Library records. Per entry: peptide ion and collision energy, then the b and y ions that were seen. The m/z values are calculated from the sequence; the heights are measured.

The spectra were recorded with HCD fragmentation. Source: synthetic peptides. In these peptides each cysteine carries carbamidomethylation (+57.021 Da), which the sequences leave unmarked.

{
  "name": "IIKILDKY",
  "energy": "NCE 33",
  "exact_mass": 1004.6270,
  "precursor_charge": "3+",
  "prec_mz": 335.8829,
  "peak_mz": [182.081, 227.175, 310.176, 355.270, 390.237, 425.203, 446.779, 468.354, 538.287, 651.371, 779.466],
  "intensity": [39, 24, 100, 42, 29, 80, 7, 10, 60, 70, 34],
  "annotation": ["y1", "b2", "y2", "b3", "y6^2", "y3", "y7^2", "b4", "y4", "y5", "y6"]
}

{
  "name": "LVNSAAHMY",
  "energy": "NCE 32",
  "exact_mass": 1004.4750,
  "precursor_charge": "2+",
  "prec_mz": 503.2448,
  "peak_mz": [182.081, 213.160, 313.122, 327.203, 340.147, 347.188, 450.181, 521.218, 592.255, 679.287, 693.368, 793.330, 892.398],
  "intensity": [5, 43, 8, 5, 9, 1, 56, 19, 14, 26, 1, 100, 19],
  "annotation": ["y1", "b2", "y2", "b3", "y6^2", "b7^2", "y3", "y4", "y5", "y6", "b7", "y7", "y8"]
}

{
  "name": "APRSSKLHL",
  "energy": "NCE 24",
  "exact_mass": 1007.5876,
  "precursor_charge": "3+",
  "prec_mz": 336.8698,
  "peak_mz": [132.102, 269.161, 314.182, 325.198, 382.245, 420.756, 439.254, 469.283, 499.262, 510.340, 740.441],
  "intensity": [9, 7, 1, 2, 4, 6, 50, 100, 2, 2, 1],
  "annotation": ["y1", "y2", "b6^2", "b3", "y3", "y7^2", "b8^2", "y8^2", "b5", "y4", "b7"]
}

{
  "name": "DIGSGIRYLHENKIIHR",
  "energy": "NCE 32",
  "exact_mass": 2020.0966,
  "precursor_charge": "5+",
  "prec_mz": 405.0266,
  "peak_mz": [156.593, 175.119, 213.135, 229.118, 269.677, 312.178, 333.724, 349.533, 390.746, 425.262, 441.582, 455.267, 493.616, 523.796, 531.311, 538.346, 550.318, 556.796, 579.329, 598.336, 666.441, 780.484, 909.526],
  "intensity": [7, 67, 6, 7, 3, 59, 5, 3, 7, 100, 3, 13, 3, 16, 8, 41, 31, 4, 9, 4, 11, 15, 6],
  "annotation": ["y2^2", "y1", "y3^2", "b2", "y4^2", "y2", "y5^2", "y8^3", "y6^2", "y3", "y10^3", "y7^2", "y11^3", "y8^2", "y12^3", "y4", "y13^3", "b10^2", "y14^3", "y15^3", "y5", "y6", "y7"]
}

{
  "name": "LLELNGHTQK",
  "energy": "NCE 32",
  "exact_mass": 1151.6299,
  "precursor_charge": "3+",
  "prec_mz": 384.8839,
  "peak_mz": [147.113, 227.175, 275.171, 285.653, 342.675, 356.218, 376.219, 399.217, 463.738, 513.278, 570.299, 684.342, 797.426, 926.469],
  "intensity": [51, 32, 16, 6, 22, 7, 60, 22, 11, 29, 58, 100, 59, 18],
  "annotation": ["y1", "b2", "y2", "y5^2", "y6^2", "b3", "y3", "y7^2", "y8^2", "y4", "y5", "y6", "y7", "y8"]
}

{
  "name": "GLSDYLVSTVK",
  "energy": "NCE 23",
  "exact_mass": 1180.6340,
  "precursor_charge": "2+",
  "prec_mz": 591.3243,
  "peak_mz": [147.113, 171.113, 246.181, 258.145, 347.229, 373.172, 405.242, 434.261, 506.271, 533.329, 536.235, 562.814, 646.413, 649.319, 748.388, 809.477, 835.420, 924.504, 1011.536],
  "intensity": [5, 31, 3, 11, 6, 8, 3, 32, 18, 30, 12, 3, 33, 8, 10, 29, 2, 24, 100],
  "annotation": ["y1", "b2", "y2", "b3", "y3", "b4", "y7^2", "y4", "y9^2", "y5", "b5", "y10^2", "y6", "b6", "b7", "y7", "b8", "y8", "y9"]
}

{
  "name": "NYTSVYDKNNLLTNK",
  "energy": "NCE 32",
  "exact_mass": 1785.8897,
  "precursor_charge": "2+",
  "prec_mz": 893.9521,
  "peak_mz": [147.113, 261.156, 278.114, 362.203, 379.161, 466.193, 475.287, 565.262, 588.372, 600.270, 611.825, 656.812, 661.359, 702.414, 704.875, 728.325, 755.399, 816.457, 836.931, 944.552, 1059.579, 1199.533, 1222.643, 1312.617, 1321.711, 1408.743, 1425.701, 1509.791],
  "intensity": [18, 45, 100, 63, 28, 10, 27, 10, 10, 7, 9, 3, 6, 9, 15, 3, 29, 14, 15, 24, 30, 5, 58, 8, 13, 26, 7, 18],
  "annotation": ["y1", "y2", "b2", "y3", "b3", "b4", "y4", "b5", "y5", "b10^2", "y10^2", "b11^2", "y11^2", "y6", "y12^2", "b6", "y13^2", "y7", "y14^2", "y8", "y9", "b10", "y10", "b11", "y11", "y12", "b12", "y13"]
}

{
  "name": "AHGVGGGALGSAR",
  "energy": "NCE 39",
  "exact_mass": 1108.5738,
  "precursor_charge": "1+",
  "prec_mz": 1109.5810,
  "peak_mz": [175.119, 209.103, 246.156, 266.125, 333.188, 365.193, 390.210, 422.215, 479.236, 503.294, 536.258, 574.331, 607.295, 631.352, 688.374, 720.379, 745.395, 777.400, 844.464, 864.432, 901.485, 935.469, 1038.544],
  "intensity": [31, 65, 8, 100, 5, 24, 11, 14, 10, 8, 30, 7, 51, 7, 7, 21, 9, 8, 3, 9, 10, 7, 3],
  "annotation": ["y1", "b2", "y2", "b3", "y3", "b4", "y4", "b5", "b6", "y5", "b7", "y6", "b8", "y7", "y8", "b9", "y9", "b10", "y10", "b11", "y11", "b12", "y12"]
}

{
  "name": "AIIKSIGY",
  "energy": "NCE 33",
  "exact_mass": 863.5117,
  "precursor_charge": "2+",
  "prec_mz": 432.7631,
  "peak_mz": [182.081, 185.128, 239.103, 298.213, 352.187, 426.307, 439.219, 513.340, 567.314, 626.424, 680.398, 683.445],
  "intensity": [95, 81, 72, 6, 7, 5, 13, 38, 100, 3, 93, 9],
  "annotation": ["y1", "b2", "y2", "b3", "y3", "b4", "y4", "b5", "y5", "b6", "y6", "b7"]
}

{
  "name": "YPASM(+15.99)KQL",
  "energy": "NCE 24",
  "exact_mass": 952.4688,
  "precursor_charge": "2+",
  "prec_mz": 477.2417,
  "peak_mz": [132.102, 260.160, 261.123, 332.160, 347.184, 388.255, 395.710, 411.694, 419.193, 535.291, 566.228, 622.323, 693.360, 694.323, 790.413, 822.381],
  "intensity": [3, 4, 16, 6, 2, 3, 100, 12, 1, 2, 3, 11, 33, 21, 18, 3],
  "annotation": ["y1", "y2", "b2", "b3", "y6^2", "y3", "y7^2", "b7^2", "b4", "y4", "b5", "y5", "y6", "b6", "y7", "b7"]
}

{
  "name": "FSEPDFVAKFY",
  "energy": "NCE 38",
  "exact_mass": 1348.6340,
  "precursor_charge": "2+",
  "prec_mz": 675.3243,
  "peak_mz": [182.081, 235.108, 329.150, 364.150, 457.245, 461.203, 493.753, 528.282, 576.230, 627.350, 774.419, 889.445, 986.498],
  "intensity": [45, 100, 64, 4, 43, 2, 9, 28, 4, 6, 6, 6, 9],
  "annotation": ["y1", "b2", "y2", "b3", "y3", "b4", "y8^2", "y4", "b5", "y5", "y6", "y7", "y8"]
}

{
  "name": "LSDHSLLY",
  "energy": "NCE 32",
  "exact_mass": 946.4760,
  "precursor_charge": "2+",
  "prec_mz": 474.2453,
  "peak_mz": [182.081, 201.123, 295.165, 453.209, 540.241, 653.325, 766.409],
  "intensity": [100, 8, 12, 19, 58, 96, 28],
  "annotation": ["y1", "b2", "y2", "b4", "b5", "b6", "b7"]
}